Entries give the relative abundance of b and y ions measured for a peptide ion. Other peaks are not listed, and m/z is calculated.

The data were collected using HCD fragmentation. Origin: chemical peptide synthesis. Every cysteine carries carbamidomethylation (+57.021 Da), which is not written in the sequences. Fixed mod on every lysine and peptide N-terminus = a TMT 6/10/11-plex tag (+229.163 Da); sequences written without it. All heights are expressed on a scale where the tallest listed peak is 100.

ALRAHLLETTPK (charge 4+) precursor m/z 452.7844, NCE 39
237.1679	37	y2²⁺
260.1677	1	b5³⁺
285.6999	4	b3²⁺
301.2073	6	b1
321.2184	2	b4²⁺
376.2757	67	y1
389.7479	67	b5²⁺
414.2914	2	b2
446.2899	52	b6²⁺
473.3285	100	y2
502.8320	29	b7²⁺
567.3533	36	b8²⁺
570.3925	2	b3
574.3762	2	y3
617.8771	4	b9²⁺
641.4296	2	b4
778.4885	7	b5
891.5726	2	b6

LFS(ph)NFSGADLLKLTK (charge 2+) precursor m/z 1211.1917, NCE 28
343.2543	44	b1
376.2757	47	y1
477.3234	39	y2
490.3227	44	b2
590.4075	34	y3
883.0349	10	y12²⁺
916.4916	10	b12²⁺
918.4324	22	b5
947.6653	36	y4
966.5340	7	y13²⁺
1005.4644	7	b6
1023.5575	24	b14²⁺
1060.7494	14	y5
1173.8335	100	y6
1248.5499	41	b9
1288.8605	20	y7
1416.9191	16	y9
1474.7180	12	b11
1503.9510	23	y10
1651.0194	10	y11
1765.0624	22	y12

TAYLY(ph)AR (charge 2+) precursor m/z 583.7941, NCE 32
175.1190	100	y1
246.1561	10	y2
331.2179	56	b1
402.2550	53	b2
489.1857	19	y3
565.3184	66	b3
602.2698	21	y4
678.4024	96	b4
765.3331	43	y5
836.3702	71	y6
921.4321	59	b5
992.4692	49	b6